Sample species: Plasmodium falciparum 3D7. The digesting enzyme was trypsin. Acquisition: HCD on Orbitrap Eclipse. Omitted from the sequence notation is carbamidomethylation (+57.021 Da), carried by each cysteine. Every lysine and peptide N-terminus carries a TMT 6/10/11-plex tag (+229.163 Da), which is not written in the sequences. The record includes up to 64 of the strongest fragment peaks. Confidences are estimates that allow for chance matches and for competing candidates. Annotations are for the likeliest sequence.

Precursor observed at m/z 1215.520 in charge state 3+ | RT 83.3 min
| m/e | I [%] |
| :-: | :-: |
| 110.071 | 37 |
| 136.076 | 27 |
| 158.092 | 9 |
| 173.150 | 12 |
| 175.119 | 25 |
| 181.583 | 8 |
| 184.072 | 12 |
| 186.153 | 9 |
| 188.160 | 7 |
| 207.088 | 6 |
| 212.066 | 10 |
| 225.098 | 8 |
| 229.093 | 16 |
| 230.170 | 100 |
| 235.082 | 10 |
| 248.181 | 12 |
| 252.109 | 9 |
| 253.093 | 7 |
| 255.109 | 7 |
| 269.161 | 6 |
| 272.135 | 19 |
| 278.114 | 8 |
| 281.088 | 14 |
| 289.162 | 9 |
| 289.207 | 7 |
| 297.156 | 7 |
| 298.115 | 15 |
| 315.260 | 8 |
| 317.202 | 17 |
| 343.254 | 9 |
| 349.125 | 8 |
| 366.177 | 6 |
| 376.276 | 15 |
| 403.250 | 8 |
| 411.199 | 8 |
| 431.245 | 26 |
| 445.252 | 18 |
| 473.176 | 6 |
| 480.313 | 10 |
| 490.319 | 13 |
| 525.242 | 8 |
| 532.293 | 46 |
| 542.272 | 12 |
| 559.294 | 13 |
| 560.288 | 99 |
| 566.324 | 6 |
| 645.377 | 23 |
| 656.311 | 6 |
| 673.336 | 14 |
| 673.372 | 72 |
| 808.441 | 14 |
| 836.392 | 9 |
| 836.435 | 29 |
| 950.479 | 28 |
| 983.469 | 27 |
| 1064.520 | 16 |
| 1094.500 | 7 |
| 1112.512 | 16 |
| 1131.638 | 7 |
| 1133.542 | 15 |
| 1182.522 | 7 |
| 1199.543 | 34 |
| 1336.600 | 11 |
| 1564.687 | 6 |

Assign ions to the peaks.
y1 +R (175.119) | y2 +N (289.162) | y4 +GV (445.252) | y5 +N (559.294) | y6 +N (673.336) | y8 +FY (983.469) | y9 +E (1112.512) | y10 +S (1199.543) | y11 +H (1336.600) | y13 +NN (1564.687) | b1 +S (317.202) | b2 +N (431.245) | b3 +E (560.288) | b4 +L (673.372) | b5 +Y (836.435) | b6 +N (950.479) | b7 +N (1064.520) | y1-17 (158.092) | y2-17 (272.135) | y6-17 (656.311) | y9-18 (1094.500) | y10-17 (1182.522) | b3-18 (542.272) | b8-98 (1133.542) | a1 (289.207) | a2 (403.250) | a3 (532.293) | a4 (645.377) | a5 (808.441) | internal HS-18 (207.088) | internal HS (225.098) | internal NN (229.093) | internal NH (252.109) | internal S[Phospho]L-28 (253.093) | internal YN (278.114) | internal S[Phospho]L (281.088) | H immonium (110.071) | Y immonium (136.076) | cleaved tag (230.170)

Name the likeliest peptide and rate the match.
#1 SNELYNNS[Phospho]LNNS[Phospho]NNINNHSEFYNNGVNR (firm)

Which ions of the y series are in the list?
y1, y2, y4, y5, y6, y8, y9, y10, y11 and y13.

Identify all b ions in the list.
b1, b2, b3, b4, b5, b6 and b7.